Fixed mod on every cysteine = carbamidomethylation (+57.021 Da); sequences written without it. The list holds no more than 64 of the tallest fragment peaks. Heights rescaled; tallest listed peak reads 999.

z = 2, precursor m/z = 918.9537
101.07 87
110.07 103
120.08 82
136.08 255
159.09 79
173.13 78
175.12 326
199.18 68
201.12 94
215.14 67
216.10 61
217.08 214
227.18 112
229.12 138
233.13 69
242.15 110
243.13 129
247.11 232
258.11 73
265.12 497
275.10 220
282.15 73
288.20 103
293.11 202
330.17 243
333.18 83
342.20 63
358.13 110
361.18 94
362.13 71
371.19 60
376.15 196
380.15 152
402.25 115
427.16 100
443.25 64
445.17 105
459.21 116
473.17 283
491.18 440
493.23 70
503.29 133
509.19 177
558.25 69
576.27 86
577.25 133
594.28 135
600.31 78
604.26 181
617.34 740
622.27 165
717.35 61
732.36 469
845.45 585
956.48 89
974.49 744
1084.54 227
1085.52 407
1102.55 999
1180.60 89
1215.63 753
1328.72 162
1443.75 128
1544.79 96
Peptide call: EYTDLLQELDNTNIR 99%
Modified residues: none | Calculated mass: 1835.8901 Da | Error: +1.5 ppm | Bond coverage: 13 of 14 | Protein: Lipopolysaccharide biosynthesis protein (A1356_22295, A0A177NEA4) | Protein positions: 422-436 | Stretches of unproven order: E1-Y2
Fragment matches: 101.07 is Q immonium, 136.08 is Y immonium, 175.12 is y1, 199.18 is LL-CO internal, 201.12 is DL-CO internal, 215.14 is EL-CO internal, 216.10 is NT internal, 217.08 is TD internal, 227.18 is LL internal, 229.12 is DL internal, 242.15 is LQ internal, 243.13 is EL internal, 258.11 is QE internal, 265.12 is a2, 275.10 is b2-H2O, 288.20 is y2, 293.11 is b2, 330.17 is TDL internal, 342.20 is DLL internal, 362.13 is YTD-H2O internal, 371.19 is LQE internal, 376.15 is b3-H2O, 380.15 is YTD internal, 402.25 is y3, 445.17 is DNTN internal, 491.18 is b4-H2O, 493.23 is YTDL internal, 503.29 is y4, 509.19 is b4, 594.28 is a5, 600.31 is y5-NH3, 604.26 is b5-H2O, 617.34 is y5, 622.27 is b5, 717.35 is b6-H2O, 732.36 is y6, 845.45 is y7, 956.48 is y8-H2O, 974.49 is y8, 1084.54 is y9-H2O, 1085.52 is y9-NH3, 1102.55 is y9, 1215.63 is y10, 1328.72 is y11, 1443.75 is y12, 1544.79 is y13

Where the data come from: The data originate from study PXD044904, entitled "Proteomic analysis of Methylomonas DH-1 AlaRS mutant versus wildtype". Organism: Methylomonas sp. Conditions of this sample: strain: DH-1; material: cells; medium: nitrate mineral salts medium with 20% methane. The protease here was trypsin. Instrument: Q Exactive Plus; fragmentation: HCD.